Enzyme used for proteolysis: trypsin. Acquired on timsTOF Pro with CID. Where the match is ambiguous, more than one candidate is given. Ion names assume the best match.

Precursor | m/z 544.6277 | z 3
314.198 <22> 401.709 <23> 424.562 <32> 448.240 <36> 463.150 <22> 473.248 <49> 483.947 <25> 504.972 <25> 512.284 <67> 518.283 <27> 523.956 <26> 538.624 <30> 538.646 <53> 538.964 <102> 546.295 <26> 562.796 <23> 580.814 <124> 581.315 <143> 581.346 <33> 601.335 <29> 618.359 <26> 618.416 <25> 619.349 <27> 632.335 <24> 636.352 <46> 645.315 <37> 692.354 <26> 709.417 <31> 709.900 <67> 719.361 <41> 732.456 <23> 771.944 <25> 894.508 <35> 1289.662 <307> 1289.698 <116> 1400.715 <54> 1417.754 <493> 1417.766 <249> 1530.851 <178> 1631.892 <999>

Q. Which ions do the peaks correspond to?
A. [(618.359, "y5"), (894.508, "y7 +YI"), (512.284, "y8^2 +E"), (580.814, "y9^2 +H"), (1289.662, "y10 +E"), (1417.754, "y11 +K"), (1530.851, "y12 +L"), (314.198, "y2-17"), (601.335, "y5-17"), (1400.715, "y11-17"), (538.624, "precursor-18^3"), (538.964, "precursor-17^3"), (1631.892, "precursor"), (581.315, "y9^2 isotope")]

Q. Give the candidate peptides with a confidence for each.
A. TLKEHEYIGMVRR [99%]

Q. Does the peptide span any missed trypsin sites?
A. 2 missed: after K3 and R12.

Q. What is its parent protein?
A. Geranylgeranyl diphosphate reductase, chloroplastic (CHLP, Q9CA67), residues 135 to 147.